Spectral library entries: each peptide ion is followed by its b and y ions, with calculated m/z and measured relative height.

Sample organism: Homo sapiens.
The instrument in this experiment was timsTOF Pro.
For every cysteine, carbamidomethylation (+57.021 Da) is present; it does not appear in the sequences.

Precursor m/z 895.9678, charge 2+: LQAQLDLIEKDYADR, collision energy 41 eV
242.150	100	b2
313.187	47	b3
361.183	45	y3
441.246	48	b4
524.246	49	y4
554.330	11	b5
639.273	92	y5
669.357	57	b6
767.368	83	y6
782.441	46	b7
895.525	26	b8
896.411	77	y7
1009.495	46	y8
1024.567	39	b9
1122.579	11	y9
1237.606	11	y10
1350.690	51	y11
1478.749	12	y12

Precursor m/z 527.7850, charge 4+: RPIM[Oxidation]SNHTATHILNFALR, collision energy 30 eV
288.203	72	y2
359.240	17	y3
426.711	77	b7^2
477.235	36	b8^2
492.293	36	y8^2
506.309	52	y4
512.753	33	b9^2
514.281	74	b4
563.277	46	b10^2
601.313	15	b5
620.352	77	y5
631.807	100	b11^2
697.389	16	y12^2
715.356	28	b6
733.436	36	y6
754.410	47	y13^2
846.520	44	y7
852.414	21	b7
967.507	30	b17^2
983.578	17	y8
1024.499	23	b9
1125.547	19	b10
1155.663	8	y10

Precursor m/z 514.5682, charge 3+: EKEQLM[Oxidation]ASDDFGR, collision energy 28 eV
232.140	17	y2
258.145	23	b2
379.209	46	y3
387.187	14	b3
388.186	18	b6^2
457.687	22	y8^2
494.236	44	y4
514.229	21	y9^2
515.246	23	b4
582.248	25	b10^2
609.263	70	y5
628.330	42	b5
684.293	16	b12^2
696.295	56	y6
706.827	37	y12^2
767.332	100	y7
775.365	9	b6
846.403	4	b7
914.367	23	y8
1163.489	29	b10

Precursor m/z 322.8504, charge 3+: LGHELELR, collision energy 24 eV
288.203	68	y2
308.172	52	b3
398.719	67	y6^2
417.246	9	y3
530.330	100	y4
659.372	56	y5

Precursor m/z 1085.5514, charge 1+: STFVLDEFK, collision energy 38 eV
423.224	86	y3
435.224	64	b4
538.251	23	y4
548.308	100	b5
651.335	23	y5
792.377	95	b7
939.446	27	b8

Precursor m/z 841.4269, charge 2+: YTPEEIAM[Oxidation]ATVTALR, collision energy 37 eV
265.118	82	b2
288.203	100	y2
359.240	65	y3
460.288	53	y4
491.214	38	b4
559.356	53	y5
620.256	60	b5
660.404	43	y6
731.441	32	y7
733.340	41	b6
804.377	27	b7
878.476	43	y8
949.514	79	y9
951.413	50	b8
1022.450	57	b9
1062.598	22	y10
1191.640	60	y11
1320.683	10	y12
1417.736	52	y13